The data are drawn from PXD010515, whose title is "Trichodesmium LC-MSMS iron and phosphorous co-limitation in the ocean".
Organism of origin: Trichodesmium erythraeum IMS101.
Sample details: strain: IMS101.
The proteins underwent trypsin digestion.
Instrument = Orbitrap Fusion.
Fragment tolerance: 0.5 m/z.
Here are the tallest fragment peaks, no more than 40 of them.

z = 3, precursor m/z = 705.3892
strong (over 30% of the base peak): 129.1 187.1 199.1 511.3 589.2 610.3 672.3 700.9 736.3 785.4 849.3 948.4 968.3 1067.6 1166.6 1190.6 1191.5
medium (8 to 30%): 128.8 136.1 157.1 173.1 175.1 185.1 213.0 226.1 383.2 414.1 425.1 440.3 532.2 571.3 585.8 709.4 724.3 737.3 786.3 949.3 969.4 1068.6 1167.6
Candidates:
1. GVSLTVKPGEVVVIM(+15.99)GPSGSGK	high, 90%
Mods: oxidation on M15; Formula: C92H160N24O30S; Mass error: +0.2 ppm; Share of listed intensity explained: 50%; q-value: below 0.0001; Source protein: ABC transporter related (Tery_2001, Q113S4); Position in protein: 37-58; Organism: Trichodesmium erythraeum
Peak identities: 129.1 a2 or y1-H2O, 157.1 b2, 187.1 y2-NH3, 226.1 b3-H2O, 425.1 y9²⁺, 440.3 b5-H2O, 532.2 y6, 571.3 y7-H2O, 589.2 y7, 736.3 y8, 737.3 y8 iso1, 849.3 y9, 948.4 y10, 949.3 y10 iso1, 1067.6 b11, 1068.6 b11 iso1, 1166.6 b12, 1167.6 b12 iso1